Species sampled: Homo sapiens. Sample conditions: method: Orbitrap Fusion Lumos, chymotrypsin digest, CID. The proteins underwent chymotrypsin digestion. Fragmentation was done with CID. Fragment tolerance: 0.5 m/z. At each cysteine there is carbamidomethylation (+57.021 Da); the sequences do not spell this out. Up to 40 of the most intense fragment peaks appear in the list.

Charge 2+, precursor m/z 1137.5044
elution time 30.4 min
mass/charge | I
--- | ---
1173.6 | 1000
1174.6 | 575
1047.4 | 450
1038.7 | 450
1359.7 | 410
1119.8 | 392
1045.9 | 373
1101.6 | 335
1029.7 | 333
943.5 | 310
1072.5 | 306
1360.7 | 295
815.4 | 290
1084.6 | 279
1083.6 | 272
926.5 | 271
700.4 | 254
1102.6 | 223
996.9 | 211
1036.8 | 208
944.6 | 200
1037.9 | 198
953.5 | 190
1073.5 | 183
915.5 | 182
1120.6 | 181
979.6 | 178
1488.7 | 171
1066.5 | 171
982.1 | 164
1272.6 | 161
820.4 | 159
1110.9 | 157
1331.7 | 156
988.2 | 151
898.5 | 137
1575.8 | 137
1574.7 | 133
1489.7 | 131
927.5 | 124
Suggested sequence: ALQSGNSQESVTEQDSKDSTY
Estimated confidence: 99%
Modified residues: none; Calculated mass: 2272.9931 Da; Error: +0.5 ppm; Intensity explained: 66%; Cleavages seen: 9 of 20; Observed mass: 2272.994 Da; Specificity: one end was not made by the enzyme
Annotation:
700.4,y6
815.4,y7
943.5,y8
1072.5,y9
1173.6,y10
1272.6,y11
1359.7,y12
1488.7,y13
1045.9,y19++
915.5,b9
1101.6,b11
1331.7,b13
1574.7,b15
926.5,y8-NH3
898.5,b9-NH3
1083.6,b11-H2O
1084.6,b11-NH3
927.5,y8-NH3 iso1
944.6,y8 iso1
1073.5,y9 iso1
1102.6,b11 iso1
1174.6,y10 iso1
1360.7,y12 iso1
1489.7,y13 iso1
1575.8,b15 iso1